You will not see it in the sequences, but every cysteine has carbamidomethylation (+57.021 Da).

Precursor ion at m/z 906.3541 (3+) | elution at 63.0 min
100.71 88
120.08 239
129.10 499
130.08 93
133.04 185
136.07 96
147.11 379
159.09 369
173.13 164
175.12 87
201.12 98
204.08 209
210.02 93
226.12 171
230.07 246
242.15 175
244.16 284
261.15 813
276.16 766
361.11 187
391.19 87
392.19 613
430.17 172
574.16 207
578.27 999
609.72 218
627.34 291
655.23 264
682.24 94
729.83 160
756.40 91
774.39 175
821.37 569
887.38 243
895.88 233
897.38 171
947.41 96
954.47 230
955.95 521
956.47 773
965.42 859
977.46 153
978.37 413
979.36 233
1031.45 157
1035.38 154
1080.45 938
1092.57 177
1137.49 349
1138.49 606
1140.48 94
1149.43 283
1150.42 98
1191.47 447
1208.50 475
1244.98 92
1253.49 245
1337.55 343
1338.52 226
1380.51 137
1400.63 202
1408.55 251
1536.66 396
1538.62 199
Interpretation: DNDNDKFEGNCAEQDGSGWWMNK
Assignment confidence: 0.99
Chemical formula: C112H157N33O43S2; Matched intensity: 50%; Bonds covered: 13 of 22; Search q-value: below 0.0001; Protein match: Fibrinogen gamma chain (FGG, P02679); Specificity: one end was not made by the enzyme; Residues the ladder does not order: D1-N2, D3-E8, G9-N10, G16-S17, G18-W19
Ions assigned:
578.27 y(4)
1080.45 y(9)
965.42 y(8)
261.15 y(2)
392.19 y(3)
821.37 y(6)
129.10 y(1)-H2O
1208.50 y(10)
1191.47 y(10)-NH3
978.37 b(8)
147.11 y(1)
159.09 imm. W
1337.55 y(11)
1149.43 b(10)
655.23 b(11) 2+
230.07 b(2)
120.08 imm. F
361.11 internal CAE
133.04 imm. C(cam)
947.41 y(8)-H2O
682.24 b(12)-NH3 2+
130.08 y(1)-NH3

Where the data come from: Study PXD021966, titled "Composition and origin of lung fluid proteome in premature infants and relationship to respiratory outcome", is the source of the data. Sample origin: Homo sapiens. Sample conditions: material: tracheal aspirate; clinical group: intubated premature infant with lung injury. Cleaved with trypsin. Acquisition: HCD on Q Exactive.